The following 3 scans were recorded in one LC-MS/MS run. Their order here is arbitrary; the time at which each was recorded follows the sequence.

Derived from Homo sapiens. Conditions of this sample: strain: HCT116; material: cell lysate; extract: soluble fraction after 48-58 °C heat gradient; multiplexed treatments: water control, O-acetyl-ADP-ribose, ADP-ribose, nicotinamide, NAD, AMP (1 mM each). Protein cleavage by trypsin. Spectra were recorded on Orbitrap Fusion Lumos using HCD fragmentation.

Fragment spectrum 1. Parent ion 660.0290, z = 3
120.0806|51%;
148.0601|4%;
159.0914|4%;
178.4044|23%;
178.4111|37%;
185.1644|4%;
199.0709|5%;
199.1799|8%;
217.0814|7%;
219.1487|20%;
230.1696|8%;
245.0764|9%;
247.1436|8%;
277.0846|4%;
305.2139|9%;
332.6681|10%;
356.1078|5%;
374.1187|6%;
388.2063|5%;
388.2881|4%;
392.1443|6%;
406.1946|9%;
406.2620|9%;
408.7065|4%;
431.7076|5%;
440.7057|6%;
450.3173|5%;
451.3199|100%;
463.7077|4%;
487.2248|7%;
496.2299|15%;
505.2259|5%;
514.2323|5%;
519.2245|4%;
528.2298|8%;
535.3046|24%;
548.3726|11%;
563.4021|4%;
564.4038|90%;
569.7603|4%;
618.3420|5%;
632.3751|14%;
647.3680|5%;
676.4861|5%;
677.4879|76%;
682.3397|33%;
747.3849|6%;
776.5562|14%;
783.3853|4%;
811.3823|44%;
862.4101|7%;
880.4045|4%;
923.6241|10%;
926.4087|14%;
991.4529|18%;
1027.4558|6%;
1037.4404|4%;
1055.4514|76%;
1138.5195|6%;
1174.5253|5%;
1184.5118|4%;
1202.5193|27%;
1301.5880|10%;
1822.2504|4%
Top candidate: [+304.2071]-TEM[+15.9949]EN[+0.9840]EFVLIK[+304.2071] 99%
Peak labels:
ion	m/z
y1	451.3199
y2	564.4038
y3	677.4879
y4	776.5562
y5	923.6241
b1	406.2620
b2	535.3046
b3	682.3397
b4	811.3823
b5	926.4087
b6	1055.4514
b7	1202.5193
b8	1301.5880
b3-CH4SO	618.3420
b4-CH4SO	747.3849
b5-CH4SO	862.4101
b6-CH4SO	991.4529
b6-H2O	1037.4404
b7-CH4SO	1138.5195
b7-H2O	1184.5118
a4	783.3853
a6	1027.4558
a7	1174.5253
internal EN[+0.9840]-CO	217.0814
internal FV-CO	219.1487
internal EN[+0.9840]	245.0764
internal FV	247.1436
internal EM[+15.9949]	277.0846
internal EN[+0.9840]E-H2O	356.1078
internal EN[+0.9840]E	374.1187
internal N[+0.9840]EF	392.1443
F immonium	120.0806
cleaved tag	305.2139
Recorded at 57.6 min

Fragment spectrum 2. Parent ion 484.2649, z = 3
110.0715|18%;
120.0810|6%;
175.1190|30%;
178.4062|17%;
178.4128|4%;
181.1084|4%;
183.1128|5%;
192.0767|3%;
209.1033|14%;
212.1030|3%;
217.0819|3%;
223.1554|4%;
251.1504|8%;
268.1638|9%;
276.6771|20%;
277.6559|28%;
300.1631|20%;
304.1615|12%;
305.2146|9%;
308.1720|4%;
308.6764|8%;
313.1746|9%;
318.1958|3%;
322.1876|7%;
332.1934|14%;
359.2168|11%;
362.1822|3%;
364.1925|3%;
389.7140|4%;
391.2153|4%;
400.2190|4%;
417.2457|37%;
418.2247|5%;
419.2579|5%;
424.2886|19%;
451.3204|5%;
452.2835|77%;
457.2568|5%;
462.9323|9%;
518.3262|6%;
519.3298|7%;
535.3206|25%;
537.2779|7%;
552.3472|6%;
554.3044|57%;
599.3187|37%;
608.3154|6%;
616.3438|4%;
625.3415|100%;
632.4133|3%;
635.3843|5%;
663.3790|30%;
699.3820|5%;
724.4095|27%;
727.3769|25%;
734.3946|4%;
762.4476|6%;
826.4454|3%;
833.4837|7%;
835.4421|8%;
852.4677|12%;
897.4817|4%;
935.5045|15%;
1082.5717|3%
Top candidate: [+304.2071]-FM[+15.9949]QVAHLER 99%
Peak labels:
ion	m/z
y1	175.1190
y2	304.1615
y3	417.2457
y4	554.3044
y4++	277.6559
y5	625.3415
y5++	313.1746
y6	724.4095
y7	852.4677
b1	452.2835
b2	599.3187
b3	727.3769
b4	826.4454
b5	897.4817
y3-NH3	400.2190
y4-NH3	537.2779
y5-NH3	608.3154
y7-NH3	835.4421
y7-NH3++	418.2247
y8-CH4SO	935.5045
b2-CH4SO	535.3206
b3-CH4SO	663.3790
b4-CH4SO	762.4476
b5-CH4SO	833.4837
a1	424.2886
a3	699.3820
precursor-CH4SO+++	462.9323
internal AH-CO	181.1084
internal AH	209.1033
internal HL-CO	223.1554
internal HL	251.1504
internal VAH	308.1720
internal AHL	322.1876
H immonium	110.0715
F immonium	120.0810
cleaved tag	305.2146
Recorded at 19.2 min

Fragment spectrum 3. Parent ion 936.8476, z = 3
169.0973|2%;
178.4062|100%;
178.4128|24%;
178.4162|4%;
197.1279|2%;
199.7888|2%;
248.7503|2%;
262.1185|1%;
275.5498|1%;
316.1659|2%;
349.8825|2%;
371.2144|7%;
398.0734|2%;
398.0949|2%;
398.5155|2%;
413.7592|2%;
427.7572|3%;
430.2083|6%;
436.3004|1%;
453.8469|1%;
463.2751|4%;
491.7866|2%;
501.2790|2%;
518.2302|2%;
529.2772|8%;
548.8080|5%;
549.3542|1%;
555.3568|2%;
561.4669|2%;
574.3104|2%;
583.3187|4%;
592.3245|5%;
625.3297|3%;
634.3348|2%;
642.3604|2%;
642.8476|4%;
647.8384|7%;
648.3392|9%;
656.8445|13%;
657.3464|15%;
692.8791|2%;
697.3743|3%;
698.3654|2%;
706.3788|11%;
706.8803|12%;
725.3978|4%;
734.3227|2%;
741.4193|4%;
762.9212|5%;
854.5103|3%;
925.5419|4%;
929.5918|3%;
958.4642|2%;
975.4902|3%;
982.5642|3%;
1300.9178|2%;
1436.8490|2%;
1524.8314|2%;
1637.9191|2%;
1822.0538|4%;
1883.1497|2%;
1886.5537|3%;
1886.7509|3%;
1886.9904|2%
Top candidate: [+304.2071]-HIADLAGNSEVILPVPAFNVINGGS 99%
Peak labels:
ion	m/z
y10	975.4902
b2	555.3568
b4	741.4193
b4++	371.2144
b5	854.5103
b5++	427.7572
b6	925.5419
b6++	463.2751
b7	982.5642
b7++	491.7866
b8++	548.8080
b9++	592.3245
b10++	656.8445
b11++	706.3788
b12	1524.8314
b12++	762.9212
b13	1637.9191
y10-NH3	958.4642
b9-H2O++	583.3187
b10-H2O++	647.8384
b11-H2O++	697.3743
internal PAF	316.1659
internal PAFN	430.2083
internal PAFNV	529.2772
internal PAFNVI	642.3604
b10-H2O++ iso1	648.3392
b10++ iso1	657.3464
b11++ iso1	706.8803
Recorded at 84.6 min